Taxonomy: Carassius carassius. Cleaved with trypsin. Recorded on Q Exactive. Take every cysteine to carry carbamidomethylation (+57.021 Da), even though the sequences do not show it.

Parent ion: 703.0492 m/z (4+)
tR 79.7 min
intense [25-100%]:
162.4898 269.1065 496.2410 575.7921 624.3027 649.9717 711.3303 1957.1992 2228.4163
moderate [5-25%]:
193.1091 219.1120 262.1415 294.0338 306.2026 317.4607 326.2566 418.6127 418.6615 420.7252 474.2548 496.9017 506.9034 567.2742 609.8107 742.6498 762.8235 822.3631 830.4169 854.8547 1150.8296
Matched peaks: y2 at 262.1415, y4 at 496.2410, y5 at 567.2742, y6 at 624.3027, y7 at 711.3303, b2 at 269.1065, b12^2 at 762.8235, y8-17 at 822.3631, b14-18^2 at 854.8547
Sequence: HMWFDNQIHEADTTEDQSGASFDK - 90%
Calculated mass: 2808.1722 Da
Precursor error: -1.6 ppm
Explained intensity: 43%
Bonds covered: 7 of 23
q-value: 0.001
Cleavage: one end was not made by the enzyme